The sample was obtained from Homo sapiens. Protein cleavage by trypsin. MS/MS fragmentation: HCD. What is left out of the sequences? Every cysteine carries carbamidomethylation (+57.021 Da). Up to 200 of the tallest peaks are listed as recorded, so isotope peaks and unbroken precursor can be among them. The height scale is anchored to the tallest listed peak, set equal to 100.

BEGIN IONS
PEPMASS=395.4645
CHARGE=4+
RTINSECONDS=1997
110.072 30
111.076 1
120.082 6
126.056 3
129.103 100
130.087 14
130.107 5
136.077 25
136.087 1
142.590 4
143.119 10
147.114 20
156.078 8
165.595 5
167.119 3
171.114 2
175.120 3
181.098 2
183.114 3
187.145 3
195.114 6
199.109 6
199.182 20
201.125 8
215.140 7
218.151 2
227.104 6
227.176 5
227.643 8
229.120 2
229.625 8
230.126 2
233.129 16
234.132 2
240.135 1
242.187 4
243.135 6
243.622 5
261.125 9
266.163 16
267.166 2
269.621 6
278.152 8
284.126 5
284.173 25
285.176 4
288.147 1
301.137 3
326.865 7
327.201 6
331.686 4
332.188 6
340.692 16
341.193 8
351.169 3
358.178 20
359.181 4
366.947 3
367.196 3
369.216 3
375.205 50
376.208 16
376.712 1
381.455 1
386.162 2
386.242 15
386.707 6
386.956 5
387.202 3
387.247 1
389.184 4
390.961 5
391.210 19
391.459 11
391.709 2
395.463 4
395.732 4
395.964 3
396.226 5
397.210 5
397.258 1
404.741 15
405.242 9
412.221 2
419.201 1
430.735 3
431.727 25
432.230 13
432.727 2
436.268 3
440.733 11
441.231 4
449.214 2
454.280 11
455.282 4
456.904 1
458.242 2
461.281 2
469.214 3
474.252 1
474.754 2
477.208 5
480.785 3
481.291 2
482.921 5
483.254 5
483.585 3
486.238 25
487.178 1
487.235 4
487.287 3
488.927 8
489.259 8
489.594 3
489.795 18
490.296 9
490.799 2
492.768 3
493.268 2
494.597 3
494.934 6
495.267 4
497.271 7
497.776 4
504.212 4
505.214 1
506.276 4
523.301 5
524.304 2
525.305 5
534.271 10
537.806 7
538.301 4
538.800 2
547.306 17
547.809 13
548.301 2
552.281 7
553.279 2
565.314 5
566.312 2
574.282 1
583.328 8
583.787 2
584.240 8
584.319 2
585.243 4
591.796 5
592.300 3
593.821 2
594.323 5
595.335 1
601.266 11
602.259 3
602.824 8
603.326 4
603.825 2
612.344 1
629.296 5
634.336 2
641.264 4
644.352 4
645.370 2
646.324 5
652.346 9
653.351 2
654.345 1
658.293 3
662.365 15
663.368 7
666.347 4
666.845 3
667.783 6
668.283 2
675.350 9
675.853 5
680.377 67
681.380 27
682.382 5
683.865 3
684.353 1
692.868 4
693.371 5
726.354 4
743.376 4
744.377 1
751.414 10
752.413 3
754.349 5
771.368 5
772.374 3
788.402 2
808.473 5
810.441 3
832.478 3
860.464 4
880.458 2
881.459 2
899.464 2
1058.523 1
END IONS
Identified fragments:
mz,ion
147.114,y1 +K
284.173,y2 +H
142.590,y2 2+
397.258,y3 +I
454.280,y4 +G
227.643,y4 2+
583.328,y5 +E
680.377,y6 +P
340.692,y6 2+
808.473,y7 +K
404.741,y7 2+
461.281,y8 2+ +L
489.795,y9 2+ +G
326.865,y9 3+
547.306,y10 2+ +D
692.868,y12 2+ +YQ
494.597,y13 3+ +P
195.114,b2 +PP
358.178,b3 +Y
486.238,b4 +Q
601.266,b5 +D
658.293,b6 +G
771.368,b7 +L
899.464,b8 +K
591.796,b11 2+ +PEG
129.103,y1-H2O
130.087,y1-NH3
266.163,y2-H2O
436.268,y4-H2O
565.314,y5-H2O
662.365,y6-H2O
331.686,y6-H2O 2+
480.785,y9-H2O 2+
602.824,y11-NH3 2+
683.865,y12-H2O 2+
684.353,y12-NH3 2+
469.214,b4-NH3
584.240,b5-NH3
641.264,b6-NH3
754.349,b7-NH3
881.459,b8-H2O
167.119,a2
458.242,a4
743.376,a7
390.961,prec-H2O 4+
391.210,prec-NH3 4+
395.463,prec 4+
143.119,internal-GL-CO
171.114,internal-GL
199.109,internal-PE-CO
227.104,internal-PE
233.129,internal-PY-CO
242.187,internal-LK
261.125,internal-PY
284.126,internal-PEG
389.184,internal-PYQ
397.210,internal-PEGI
412.221,internal-KPEG
504.212,internal-PYQD
534.271,internal-PEGIH
110.072,immonium H
136.077,immonium Y
111.076,immonium H isotope
130.107,y1-H2O isotope
234.132,internal-PY-CO isotope
267.166,y2-H2O isotope
285.176,y2 isotope
327.201,y9 3+ isotope
341.193,y6 2+ isotope
359.181,b3 isotope
391.459,prec-NH3 4+ isotope
391.709,prec-NH3 4+ 2nd isotope
405.242,y7 2+ isotope
455.282,y4 isotope
481.291,y9-H2O 2+ isotope
490.296,y9 2+ isotope
490.799,y9 2+ 2nd isotope
505.214,internal-PYQD isotope
547.809,y10 2+ isotope
566.312,y5-H2O isotope
585.243,b5-NH3 isotope
592.300,b11 2+ isotope
603.326,y11-NH3 2+ isotope
603.825,y11-NH3 2+ 2nd isotope
663.368,y6-H2O isotope
681.380,y6 isotope
682.382,y6 2nd isotope
693.371,y12 2+ isotope
744.377,a7 isotope
772.374,b7 isotope
Sequences that fit: {"PPYQDGLKPEGIHK": "99%"}
Elemental formula: C72H111N19O21
Mass error: +5.5 ppm
Matched intensity: 61%
Species: Homo sapiens